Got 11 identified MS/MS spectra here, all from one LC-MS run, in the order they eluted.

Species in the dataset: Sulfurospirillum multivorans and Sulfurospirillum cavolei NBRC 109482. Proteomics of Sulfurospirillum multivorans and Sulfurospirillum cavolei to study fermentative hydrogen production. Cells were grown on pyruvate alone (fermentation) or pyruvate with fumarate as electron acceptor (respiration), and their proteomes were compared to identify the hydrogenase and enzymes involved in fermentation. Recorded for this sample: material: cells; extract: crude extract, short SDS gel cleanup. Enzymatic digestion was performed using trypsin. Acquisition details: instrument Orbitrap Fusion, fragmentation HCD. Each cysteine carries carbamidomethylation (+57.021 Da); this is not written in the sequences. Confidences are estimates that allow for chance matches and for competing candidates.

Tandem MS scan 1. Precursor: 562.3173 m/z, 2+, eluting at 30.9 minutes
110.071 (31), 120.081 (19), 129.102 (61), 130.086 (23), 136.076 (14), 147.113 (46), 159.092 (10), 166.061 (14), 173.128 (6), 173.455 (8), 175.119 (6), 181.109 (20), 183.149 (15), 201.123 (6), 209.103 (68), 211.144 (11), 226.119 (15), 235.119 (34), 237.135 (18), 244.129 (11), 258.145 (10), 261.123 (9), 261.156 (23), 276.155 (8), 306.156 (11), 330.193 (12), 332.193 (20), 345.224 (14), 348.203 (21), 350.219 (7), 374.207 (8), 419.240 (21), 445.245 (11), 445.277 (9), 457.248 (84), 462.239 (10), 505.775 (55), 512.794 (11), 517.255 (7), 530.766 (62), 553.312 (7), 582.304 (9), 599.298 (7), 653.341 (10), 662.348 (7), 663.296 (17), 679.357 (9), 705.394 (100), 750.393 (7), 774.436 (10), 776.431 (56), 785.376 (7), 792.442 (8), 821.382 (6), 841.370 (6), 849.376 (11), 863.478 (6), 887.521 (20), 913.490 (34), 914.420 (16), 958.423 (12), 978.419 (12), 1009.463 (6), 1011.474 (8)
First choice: LPHAPYIANK - 99%
Precursor mass error: +1.3 ppm; Source protein: DUF507 domain-containing protein (SMUL_2660, A0AA86AQK5); Species: Sulfurospirillum multivorans
Ions assigned: 705.394 [y6], 457.248 [y8++], 209.103 [int HA], 129.102 [y1-H2O], 776.431 [y7], 505.775 [y9++], 147.113 [y1], 235.119 [int PH], 913.490 [y8], 110.071 [imm H], 261.156 [y2], 130.086 [y1-NH3], 419.240 [b4], 348.203 [b3], 181.109 [int HA-CO], 332.193 [y3], 183.149 [a2], 136.076 [imm Y], 330.193 [b3-H2O], 244.129 [y2-NH3], 306.156 [int PHA], 211.144 [b2], 445.245 [int APYI], 774.436 [b7-H2O], 261.123 [int PY], 679.357 [b6], 445.277 [y4], 374.207 [int PYI], 792.442 [b7], 553.312 [p-H2O++], 863.478 [b8]
Apparently also in the isolation window: M(ox)RDIMWEK (2+), giving 276.155 [y2], 663.296 [b5], 821.382 [y6], 849.376 [b6], 978.419 [b7]

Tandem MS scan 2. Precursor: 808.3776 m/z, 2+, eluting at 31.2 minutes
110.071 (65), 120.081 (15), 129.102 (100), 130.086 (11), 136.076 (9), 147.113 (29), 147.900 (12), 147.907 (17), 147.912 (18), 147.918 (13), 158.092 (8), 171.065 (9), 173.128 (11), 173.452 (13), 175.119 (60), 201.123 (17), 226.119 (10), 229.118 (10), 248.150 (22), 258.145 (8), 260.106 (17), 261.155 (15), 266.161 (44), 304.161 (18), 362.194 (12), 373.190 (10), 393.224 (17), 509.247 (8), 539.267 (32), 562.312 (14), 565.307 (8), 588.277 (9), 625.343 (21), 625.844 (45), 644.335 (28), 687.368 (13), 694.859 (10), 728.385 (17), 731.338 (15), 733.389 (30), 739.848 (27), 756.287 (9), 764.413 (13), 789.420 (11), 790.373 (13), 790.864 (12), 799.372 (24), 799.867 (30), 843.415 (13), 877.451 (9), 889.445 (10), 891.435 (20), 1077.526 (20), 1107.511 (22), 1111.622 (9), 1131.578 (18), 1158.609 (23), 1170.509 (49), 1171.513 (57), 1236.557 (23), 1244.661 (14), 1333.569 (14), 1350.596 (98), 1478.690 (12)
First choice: HKNESEYYYNIR - 99%
Precursor mass error: -1.3 ppm; Source protein: Site-specific DNA-methyltransferase (adenine-specific) (SMUL_1787, A0AA86ANU1); Species: Sulfurospirillum multivorans
Ions assigned: 1350.596 [y10], 110.071 [imm H], 175.119 [y1], 266.161 [b2], 799.867 [p-NH3++], 739.848 [y11++], 799.372 [p-H2O++], 1236.557 [y9], 1107.511 [y8], 248.150 [b2-H2O], 891.435 [y6], 731.338 [y11-NH3++], 1333.569 [y10-NH3], 362.194 [b3-H2O], 1478.690 [y11], 136.076 [imm Y], 565.307 [y4], 509.247 [b4], 158.092 [y1-NH3]
Apparently also in the isolation window: MQLLIENNQNSGKK (2+), giving 147.113 [y1], 260.106 [b2], 373.190 [b3], 889.445 [y8], 1131.578 [y10], 1244.661 [y11]

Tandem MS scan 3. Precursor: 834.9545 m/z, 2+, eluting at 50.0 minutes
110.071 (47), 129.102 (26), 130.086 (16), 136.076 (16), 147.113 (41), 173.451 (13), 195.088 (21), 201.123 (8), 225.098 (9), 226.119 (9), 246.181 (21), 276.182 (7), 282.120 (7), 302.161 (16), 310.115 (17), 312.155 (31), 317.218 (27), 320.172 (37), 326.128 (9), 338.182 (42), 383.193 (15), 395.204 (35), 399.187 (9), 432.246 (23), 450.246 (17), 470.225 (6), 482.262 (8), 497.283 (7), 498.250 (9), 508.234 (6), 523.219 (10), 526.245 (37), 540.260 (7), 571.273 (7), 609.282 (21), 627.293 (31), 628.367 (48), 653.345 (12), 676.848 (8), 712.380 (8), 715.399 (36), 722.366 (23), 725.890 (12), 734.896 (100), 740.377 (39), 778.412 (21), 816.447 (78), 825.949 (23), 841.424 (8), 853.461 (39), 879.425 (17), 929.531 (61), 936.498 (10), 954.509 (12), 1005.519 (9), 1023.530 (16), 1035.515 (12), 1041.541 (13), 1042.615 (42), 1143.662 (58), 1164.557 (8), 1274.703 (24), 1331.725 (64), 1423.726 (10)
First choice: LSHGMTLITSPVDAVK - 99%
Precursor mass error: +1.7 ppm; Source protein: Aspartyl/glutamyl-tRNA(Asn/Gln) amidotransferase subunit B (gatB, A0AA86ALF9); Species: Sulfurospirillum multivorans
Ions assigned: 734.896 [y14++], 816.447 [y8], 1331.725 [y13], 929.531 [y9], 1143.662 [y11], 628.367 [y6], 110.071 [imm H], 338.182 [b3], 1042.615 [y10], 147.113 [y1], 740.377 [b7], 853.461 [b8], 526.245 [b5], 320.172 [b3-H2O], 715.399 [y7], 395.204 [b4], 627.293 [b6], 312.155 [int PVD], 317.218 [y3], 129.102 [y1-H2O], 1274.703 [y12], 722.366 [b7-H2O], 432.246 [y4], 825.949 [p-H2O++], 778.412 [y15++], 246.181 [y2], 195.088 [int HG], 609.282 [b6-H2O], 1023.530 [b10-H2O], 130.086 [y1-NH3], 383.193 [int PVDA], 1041.541 [b10], 725.890 [y14-H2O++], 954.509 [b9], 936.498 [b9-H2O], 1423.726 [b14], 498.250 [a5], 326.128 [int HGM], 399.187 [int SPVD], 225.098 [int SH], 712.380 [a7], 482.262 [int PVDAV], 676.848 [b13++], 201.123 [b2], 282.120 [int SHG], 508.234 [b5-H2O]

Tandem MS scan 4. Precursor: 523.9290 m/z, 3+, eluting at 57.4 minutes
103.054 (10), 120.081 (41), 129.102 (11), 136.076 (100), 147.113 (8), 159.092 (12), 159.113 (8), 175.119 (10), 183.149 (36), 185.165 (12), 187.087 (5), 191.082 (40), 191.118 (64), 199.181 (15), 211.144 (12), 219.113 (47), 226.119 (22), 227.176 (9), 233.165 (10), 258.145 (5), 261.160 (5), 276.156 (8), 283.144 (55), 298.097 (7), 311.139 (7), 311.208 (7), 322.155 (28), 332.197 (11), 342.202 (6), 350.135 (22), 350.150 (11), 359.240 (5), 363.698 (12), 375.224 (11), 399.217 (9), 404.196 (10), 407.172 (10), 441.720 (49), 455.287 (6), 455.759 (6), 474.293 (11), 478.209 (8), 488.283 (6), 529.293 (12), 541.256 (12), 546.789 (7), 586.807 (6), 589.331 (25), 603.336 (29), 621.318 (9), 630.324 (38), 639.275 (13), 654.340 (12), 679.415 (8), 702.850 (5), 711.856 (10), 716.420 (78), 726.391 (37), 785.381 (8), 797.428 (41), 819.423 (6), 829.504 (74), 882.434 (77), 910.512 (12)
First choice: FYSDFLAHTEALR - 99%
Precursor mass error: +1.8 ppm; Source protein: Exodeoxyribonuclease III (exoA, A0AA86AMA3); Species: Sulfurospirillum multivorans
Ions assigned: 136.076 [imm Y], 283.144 [a2], 120.081 [imm F], 797.428 [y7], 630.324 [y11++], 726.391 [y6], 589.331 [y5], 350.135 [int SDF], 529.293 [y9++], 363.698 [y6++], 910.512 [y8], 332.197 [int FLA], 175.119 [y1], 711.856 [y12++], 621.318 [y11-H2O++], 399.217 [y7++], 311.139 [b2], 488.283 [y4], 455.759 [y8++], 586.807 [y10++], 702.850 [y12-H2O++], 359.240 [y3]

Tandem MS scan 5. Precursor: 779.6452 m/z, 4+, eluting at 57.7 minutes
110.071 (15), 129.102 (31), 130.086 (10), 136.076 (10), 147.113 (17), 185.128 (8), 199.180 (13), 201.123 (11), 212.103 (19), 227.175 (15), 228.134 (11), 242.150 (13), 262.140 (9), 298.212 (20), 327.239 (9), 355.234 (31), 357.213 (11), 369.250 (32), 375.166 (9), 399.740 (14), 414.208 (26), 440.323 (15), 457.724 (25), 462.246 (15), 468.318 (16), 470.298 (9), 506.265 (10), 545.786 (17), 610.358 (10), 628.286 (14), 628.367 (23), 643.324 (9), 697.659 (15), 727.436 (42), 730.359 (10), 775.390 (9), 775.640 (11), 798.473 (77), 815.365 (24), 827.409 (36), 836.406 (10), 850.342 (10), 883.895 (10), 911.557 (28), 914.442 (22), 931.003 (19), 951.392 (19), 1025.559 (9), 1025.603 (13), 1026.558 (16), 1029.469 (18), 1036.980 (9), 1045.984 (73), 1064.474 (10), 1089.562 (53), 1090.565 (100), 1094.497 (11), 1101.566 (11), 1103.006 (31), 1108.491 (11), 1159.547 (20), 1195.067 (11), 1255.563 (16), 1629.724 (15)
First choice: KLDIGTVAINPNIHPNYPEDSPSHMLDK - 99%
Precursor mass error: +2.3 ppm; Source protein: Peroxiredoxin-like protein (SMUL_1923, A0AA86DYF0); Species: Sulfurospirillum multivorans
Ions assigned: 798.473 [b8], 1045.984 [y18++], 727.436 [b7], 827.409 [y7], 1103.006 [y19++], 129.102 [y1-H2O], 911.557 [b9], 414.208 [y7++], 457.724 [y8++], 815.365 [y14++], 628.367 [b6], 914.442 [y8], 1159.547 [y20++], 931.003 [b17++], 212.103 [int NP], 1029.469 [y9], 147.113 [y1], 1255.563 [y11], 697.659 [y18+++], 110.071 [imm H], 462.246 [int PNIH], 1629.724 [y14], 399.740 [b8++], 628.286 [y11++], 1025.603 [b10], 1195.067 [y21++], 775.640 [p-NH3++++ isotope], 1094.497 [y19-NH3++], 357.213 [b3], 1101.566 [b20++], 201.123 [int TV], 228.134 [int IN], 136.076 [imm Y], 506.265 [y4], 130.086 [y1-NH3], 730.359 [y6], 883.895 [y15++], 610.358 [b6-H2O], 775.390 [p-NH3++++], 1036.980 [y18-H2O++], 643.324 [y5], 262.140 [y2], 470.298 [b4], 375.166 [int PNY], 185.128 [int AI]
Apparently also in the isolation window: LLAAVPAINDM(ox)ATIK (2+), giving 227.175 [b2], 298.212 [b3], 369.250 [b4], 468.318 [b5], 1089.562 [y10]

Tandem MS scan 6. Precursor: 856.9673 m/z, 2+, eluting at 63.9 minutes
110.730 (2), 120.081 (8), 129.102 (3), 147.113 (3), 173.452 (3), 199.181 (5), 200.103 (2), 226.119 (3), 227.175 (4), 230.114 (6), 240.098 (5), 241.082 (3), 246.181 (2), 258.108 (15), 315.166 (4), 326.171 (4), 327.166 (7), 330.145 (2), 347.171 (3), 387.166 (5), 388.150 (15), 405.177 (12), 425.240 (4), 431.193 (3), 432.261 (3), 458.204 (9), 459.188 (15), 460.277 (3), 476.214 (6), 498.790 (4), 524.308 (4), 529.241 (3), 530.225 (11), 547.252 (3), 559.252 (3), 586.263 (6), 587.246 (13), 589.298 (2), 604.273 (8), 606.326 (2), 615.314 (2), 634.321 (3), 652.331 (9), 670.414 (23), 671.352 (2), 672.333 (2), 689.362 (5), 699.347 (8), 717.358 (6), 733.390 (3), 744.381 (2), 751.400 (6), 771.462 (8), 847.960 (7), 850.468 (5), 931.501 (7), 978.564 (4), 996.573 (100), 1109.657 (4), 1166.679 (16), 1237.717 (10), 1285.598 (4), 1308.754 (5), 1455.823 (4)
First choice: QEFAAGIPQTPLDVVK - 99%
Precursor mass error: +3.2 ppm; Source protein: DNA gyrase subunit B (gyrB, A0AA86E118); Species: Sulfurospirillum multivorans
Ions assigned: 996.573 [y9], 670.414 [y6], 1166.679 [y11], 459.188 [b4-NH3], 388.150 [b3-NH3], 258.108 [b2], 587.246 [b6-NH3], 405.177 [b3], 530.225 [b5-NH3], 1237.717 [y12], 458.204 [b4-H2O], 652.331 [int PQTPLD], 120.081 [imm F], 699.347 [b7-H2O], 604.273 [b6], 771.462 [y7], 327.166 [int PQT], 847.960 [p-H2O++], 230.114 [a2], 476.214 [b4], 717.358 [b7], 586.263 [b6-H2O], 387.166 [b3-H2O], 1308.754 [y13], 240.098 [b2-H2O], 689.362 [a7], 326.171 [int PLD], 978.564 [y9-H2O], 1109.657 [y10], 425.240 [int PLDV], 524.308 [int PLDVV], 498.790 [y9++], 1455.823 [y14], 147.113 [y1], 529.241 [b5-H2O], 129.102 [y1-H2O], 241.082 [b2-NH3], 547.252 [b5], 347.171 [int FAAG], 226.119 [int PQ], 460.277 [y4], 246.181 [y2], 200.103 [int AAG]

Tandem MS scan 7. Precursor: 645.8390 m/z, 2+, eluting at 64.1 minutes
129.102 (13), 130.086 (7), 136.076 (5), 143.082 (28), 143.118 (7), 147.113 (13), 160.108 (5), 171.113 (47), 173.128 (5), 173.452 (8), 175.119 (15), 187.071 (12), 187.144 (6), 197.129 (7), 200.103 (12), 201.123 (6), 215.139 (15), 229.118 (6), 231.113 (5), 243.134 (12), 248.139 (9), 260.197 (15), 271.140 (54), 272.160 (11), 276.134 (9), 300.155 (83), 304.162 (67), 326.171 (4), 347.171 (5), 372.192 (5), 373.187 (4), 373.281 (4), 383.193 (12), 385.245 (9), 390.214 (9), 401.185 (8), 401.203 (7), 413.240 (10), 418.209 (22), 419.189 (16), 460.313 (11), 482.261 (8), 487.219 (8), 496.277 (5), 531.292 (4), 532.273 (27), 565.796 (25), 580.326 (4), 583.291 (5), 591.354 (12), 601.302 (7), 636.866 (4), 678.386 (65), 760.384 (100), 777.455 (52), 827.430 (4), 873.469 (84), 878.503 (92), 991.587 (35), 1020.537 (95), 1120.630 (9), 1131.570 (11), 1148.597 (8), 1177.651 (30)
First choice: AAQFIDILDER - 99%
Precursor mass error: +1.5 ppm; Source protein: Methyltransferase (SMUL_2891, A0AA86E3S2); Species: Sulfurospirillum multivorans
Ions assigned: 760.384 [y6], 1020.537 [y8], 873.469 [y7], 304.162 [y2], 271.140 [b3], 143.082 [b2], 532.273 [y4], 565.796 [y9-H2O++], 418.209 [b4], 419.189 [y3], 175.119 [y1], 200.103 [int AQ], 1131.570 [y9-NH3], 390.214 [a4], 248.139 [int QF-CO], 276.134 [int QF], 1148.597 [y9], 401.185 [b4-NH3], 201.123 [int ID-CO], 229.118 [int ID], 347.171 [int AQF], 531.292 [b5]
Apparently also in the isolation window: LGELTVSMSIIK (2+), giving 147.113 [y1], 171.113 [b2], 260.197 [y2], 300.155 [b3], 373.281 [y3], 413.240 [b4], 460.313 [y4], 591.354 [y5], 678.386 [y6], 777.455 [y7], 878.503 [y8], 991.587 [y9], 1120.630 [y10], 1177.651 [y11]

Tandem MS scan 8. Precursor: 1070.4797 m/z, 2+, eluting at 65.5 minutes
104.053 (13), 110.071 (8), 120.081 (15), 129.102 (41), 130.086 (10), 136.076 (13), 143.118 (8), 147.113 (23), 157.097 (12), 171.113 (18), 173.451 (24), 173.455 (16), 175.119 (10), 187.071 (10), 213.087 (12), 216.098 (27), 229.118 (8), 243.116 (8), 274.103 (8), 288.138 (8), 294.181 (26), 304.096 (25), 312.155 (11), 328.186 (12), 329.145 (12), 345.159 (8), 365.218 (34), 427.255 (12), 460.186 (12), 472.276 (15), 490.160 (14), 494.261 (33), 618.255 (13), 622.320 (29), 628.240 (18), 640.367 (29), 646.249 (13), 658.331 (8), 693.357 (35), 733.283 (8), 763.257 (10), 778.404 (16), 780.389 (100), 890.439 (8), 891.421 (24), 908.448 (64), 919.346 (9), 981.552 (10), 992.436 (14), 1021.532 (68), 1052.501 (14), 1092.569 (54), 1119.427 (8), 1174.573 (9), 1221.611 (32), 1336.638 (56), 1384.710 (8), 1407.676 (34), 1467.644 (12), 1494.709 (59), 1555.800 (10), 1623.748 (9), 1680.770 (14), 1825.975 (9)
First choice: GVMGDGESADEALQSAQEAFK - 99%
Precursor mass error: +1.0 ppm
Ions assigned: 780.389 [y7], 1021.532 [y9], 908.448 [y8], 1494.709 [y14], 1336.638 [y12], 1092.569 [y10], 129.102 [a2], 693.357 [y6], 1407.676 [y13], 365.218 [y3], 494.261 [y4], 1221.611 [y11], 622.320 [y5], 216.098 [int QS], 294.181 [y2], 304.096 [int MGD], 891.421 [y8-NH3], 147.113 [y1], 628.240 [b7-H2O], 120.081 [imm F], 1680.770 [y16], 992.436 [y19++], 618.255 [a7], 104.053 [imm M], 646.249 [b7], 329.145 [int AQE], 460.186 [b5], 157.097 [b2], 187.071 [int GE], 130.086 [y1-NH3], 1623.748 [y15], 919.346 [b10], 1119.427 [b12], 733.283 [b8], 890.439 [y8-H2O], 345.159 [b4], 288.138 [b3], 274.103 [int GES]

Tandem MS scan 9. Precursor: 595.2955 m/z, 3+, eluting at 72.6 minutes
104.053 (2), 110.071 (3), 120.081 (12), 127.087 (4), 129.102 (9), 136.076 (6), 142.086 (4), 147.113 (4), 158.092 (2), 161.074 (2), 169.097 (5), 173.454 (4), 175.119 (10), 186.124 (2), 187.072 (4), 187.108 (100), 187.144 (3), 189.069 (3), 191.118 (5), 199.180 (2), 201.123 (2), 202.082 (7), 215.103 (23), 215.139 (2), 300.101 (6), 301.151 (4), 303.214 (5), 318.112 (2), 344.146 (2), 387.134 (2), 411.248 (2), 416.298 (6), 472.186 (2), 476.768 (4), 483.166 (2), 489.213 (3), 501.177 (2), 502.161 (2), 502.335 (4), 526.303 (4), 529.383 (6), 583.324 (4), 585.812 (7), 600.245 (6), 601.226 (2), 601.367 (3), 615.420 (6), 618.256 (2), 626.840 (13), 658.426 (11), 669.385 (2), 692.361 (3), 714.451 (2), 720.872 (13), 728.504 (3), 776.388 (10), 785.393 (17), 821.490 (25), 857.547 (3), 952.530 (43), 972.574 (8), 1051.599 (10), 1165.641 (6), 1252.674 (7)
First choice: DVEGMSNVMYEILKR - 99%
Precursor mass error: +0.1 ppm; Source protein: Hydrolase (SMUL_1480, A0AA86AL05); Species: Sulfurospirillum multivorans
Ions assigned: 187.108 [a2], 952.530 [y7], 821.490 [y6], 215.103 [b2], 785.393 [y13++], 626.840 [y10++], 720.872 [y12++], 658.426 [y5], 776.388 [y13-H2O++], 175.119 [y1], 1051.599 [y8], 1252.674 [y10], 202.082 [int SN], 416.298 [y3], 1165.641 [y9], 300.101 [int EGM-H2O], 529.383 [y4], 136.076 [imm Y], 303.214 [y2], 187.072 [int EG], 301.151 [int SNV], 526.303 [y8++], 476.768 [y7++], 583.324 [y9++], 692.361 [y11++], 189.069 [int GM], 344.146 [b3], 161.074 [int GM-CO], 318.112 [int EGM], 104.053 [imm M], 158.092 [y1-NH3], 601.226 [b6-H2O], 411.248 [y6++]
Apparently also in the isolation window: AFDELILTLR (2+), giving 502.335 [y4], 615.420 [y5], 728.504 [y6], 857.547 [y7], 972.574 [y8]

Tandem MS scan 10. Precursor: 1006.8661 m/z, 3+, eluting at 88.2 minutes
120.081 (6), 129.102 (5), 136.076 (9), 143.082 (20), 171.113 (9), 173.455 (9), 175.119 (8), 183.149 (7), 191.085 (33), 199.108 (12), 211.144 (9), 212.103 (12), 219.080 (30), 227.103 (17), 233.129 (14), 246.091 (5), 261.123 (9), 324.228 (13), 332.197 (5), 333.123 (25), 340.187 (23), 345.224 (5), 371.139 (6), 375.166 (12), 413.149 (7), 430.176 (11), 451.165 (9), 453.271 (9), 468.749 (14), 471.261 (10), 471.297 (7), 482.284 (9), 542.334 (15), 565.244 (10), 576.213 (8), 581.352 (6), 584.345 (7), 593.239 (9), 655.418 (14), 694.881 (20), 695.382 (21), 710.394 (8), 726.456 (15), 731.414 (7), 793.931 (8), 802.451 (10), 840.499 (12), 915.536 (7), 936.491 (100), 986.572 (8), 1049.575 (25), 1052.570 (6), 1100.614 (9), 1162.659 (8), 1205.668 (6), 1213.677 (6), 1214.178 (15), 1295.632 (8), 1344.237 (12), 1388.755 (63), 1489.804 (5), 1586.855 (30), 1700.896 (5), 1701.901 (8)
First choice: SMNPYPIIFALANPTPEILPEEVHAVR - 99%
Precursor mass error: +2.7 ppm; Source protein: NADP-dependent malic enzyme (maeB, A0AA86AQ67); Species: Sulfurospirillum multivorans
Ions assigned: 936.491 [y8], 1388.755 [y12], 191.085 [a2], 219.080 [b2], 1586.855 [y14], 1049.575 [y9], 333.123 [b3], 340.187 [int PEI], 695.382 [y12++ isotope], 694.881 [y12++], 227.103 [int PE], 1214.178 [y22++ isotope], 542.334 [int PIIFA], 468.749 [y8++], 655.418 [int PIIFAL], 233.129 [int PY-CO], 324.228 [int PII], 199.108 [int PT], 375.166 [int NPY], 212.103 [int NP], 430.176 [b4], 471.261 [int PYPI], 565.244 [a5], 211.144 [int PI], 261.123 [int PY], 453.271 [int PEIL], 136.076 [imm Y], 171.113 [int AV], 593.239 [b5], 482.284 [y4], 710.394 [y6], 793.931 [y14++], 576.213 [b5-NH3], 1162.659 [y10], 175.119 [y1], 1701.901 [y15 isotope], 471.297 [int PIIF], 413.149 [b4-NH3], 584.345 [int PYPII], 183.149 [int PI-CO], 731.414 [int PYPIIF], 120.081 [imm F], 1213.677 [y22++], 581.352 [y5], 1489.804 [y13], 1700.896 [y15], 332.197 [int IFA], 345.224 [y3], 246.091 [int MN]

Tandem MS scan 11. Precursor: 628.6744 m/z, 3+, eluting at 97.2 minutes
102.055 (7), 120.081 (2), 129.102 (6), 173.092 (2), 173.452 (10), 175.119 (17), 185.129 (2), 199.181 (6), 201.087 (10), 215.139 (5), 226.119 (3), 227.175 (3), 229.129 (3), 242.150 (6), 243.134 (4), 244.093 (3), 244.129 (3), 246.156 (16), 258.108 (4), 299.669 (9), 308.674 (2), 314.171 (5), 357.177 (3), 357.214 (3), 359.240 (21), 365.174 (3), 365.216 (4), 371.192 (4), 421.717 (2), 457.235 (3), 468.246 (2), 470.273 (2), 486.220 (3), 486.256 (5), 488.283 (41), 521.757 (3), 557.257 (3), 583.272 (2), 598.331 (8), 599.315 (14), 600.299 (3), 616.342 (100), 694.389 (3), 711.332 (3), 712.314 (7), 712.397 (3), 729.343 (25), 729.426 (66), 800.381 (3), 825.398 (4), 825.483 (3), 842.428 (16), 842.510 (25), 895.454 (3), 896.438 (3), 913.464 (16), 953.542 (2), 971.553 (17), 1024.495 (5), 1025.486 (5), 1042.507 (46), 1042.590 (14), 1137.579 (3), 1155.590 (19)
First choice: DKIENELAELLQEIAR - 85%; alternatively KDIENELAELLQEIAR - 15%
Precursor mass error: +0.7 ppm; Source protein: DNA gyrase subunit A (gyrA, A0AA86AJH5); Species: Sulfurospirillum multivorans
Ions assigned for the leading candidate: 616.342 [y5], 729.426 [y6], 1042.507 [b9], 488.283 [y4], 729.343 [b6], 842.510 [y7], 359.240 [y3], 1155.590 [b10], 175.119 [y1], 971.553 [y8], 246.156 [y2], 842.428 [b7], 913.464 [b8], 1042.590 [y9], 599.315 [y5-NH3], 201.087 [int AE], 299.669 [y5-H2O++], 598.331 [y5-H2O], 712.314 [b6-NH3], 102.055 [imm E], 242.150 [int LQ], 199.181 [int LL-CO], 486.256 [b4], 1025.486 [b9-NH3], 314.171 [int ELA], 215.139 [int IE-CO], 1024.495 [b9-H2O], 258.108 [int QE], 825.398 [b7-NH3], 243.134 [int IE], 371.192 [int LQE], 365.216 [y6++], 486.220 [int IENE], 244.129 [b2], 244.093 [int EN], 457.235 [b8++], 227.175 [int LL], 521.757 [b9++], 1137.579 [b10-H2O], 895.454 [b8-H2O], 711.332 [b6-H2O], 712.397 [y6-NH3], 896.438 [b8-NH3], 357.177 [int IEN], 229.129 [y2-NH3], 226.119 [b2-H2O], 365.174 [b6++], 825.483 [y7-NH3], 600.299 [b5], 357.214 [b3], 583.272 [b5-NH3], 185.129 [int LA], 953.542 [y8-H2O], 308.674 [y5++], 173.092 [int AE-CO], 470.273 [y4-H2O], 421.717 [b7++], 468.246 [b4-H2O]